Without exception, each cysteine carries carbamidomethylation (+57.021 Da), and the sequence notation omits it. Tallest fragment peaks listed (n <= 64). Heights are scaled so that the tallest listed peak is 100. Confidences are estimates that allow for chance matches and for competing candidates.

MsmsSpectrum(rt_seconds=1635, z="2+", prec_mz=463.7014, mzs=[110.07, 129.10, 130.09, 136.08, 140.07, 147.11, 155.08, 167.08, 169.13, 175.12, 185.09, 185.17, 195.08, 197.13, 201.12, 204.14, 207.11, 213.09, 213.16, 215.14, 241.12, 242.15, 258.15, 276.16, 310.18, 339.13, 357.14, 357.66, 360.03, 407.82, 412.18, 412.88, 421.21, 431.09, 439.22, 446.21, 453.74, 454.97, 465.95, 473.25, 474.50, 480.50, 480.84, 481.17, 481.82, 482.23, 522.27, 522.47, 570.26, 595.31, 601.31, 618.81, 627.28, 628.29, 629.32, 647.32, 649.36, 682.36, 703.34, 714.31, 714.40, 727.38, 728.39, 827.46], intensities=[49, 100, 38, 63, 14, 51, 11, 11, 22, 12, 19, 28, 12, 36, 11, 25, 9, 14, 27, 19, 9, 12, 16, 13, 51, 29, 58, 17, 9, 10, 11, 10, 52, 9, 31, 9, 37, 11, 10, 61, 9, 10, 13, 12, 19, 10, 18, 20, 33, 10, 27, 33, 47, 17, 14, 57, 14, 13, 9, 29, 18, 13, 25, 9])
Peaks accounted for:
| m/z | ion |
|---|---|
| 129.10 | y1-H2O |
| 130.09 | y1-NH3 |
| 136.08 | Y immonium |
| 147.11 | y1 |
| 185.09 | a2 |
| 195.08 | b2-H2O |
| 213.09 | b2 |
| 310.18 | y2 |
| 339.13 | b4-H2O |
| 357.14 | b4 |
| 357.66 | y6^2 |
| 421.21 | y3-H2O |
| 439.22 | y3 |
| 481.17 | internal GMEY |
| 570.26 | y4 |
| 627.28 | y5 |
| 714.31 | y6 |
Peptide call: (pyro)-QTSGMEYK
Certainty: 0.99
Modifications: cyclisation to pyroglutamate on the N-terminus
Precursor mass error: +3.4 ppm
Matched intensity: 43%
Cleavages seen: 6 of 7
Source protein: Calnexin (CANX, P27824)
Protein's organism: Homo sapiens

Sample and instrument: The specimen is from Homo sapiens. Protease for the digest: trypsin. MS2 fragmentation method: HCD.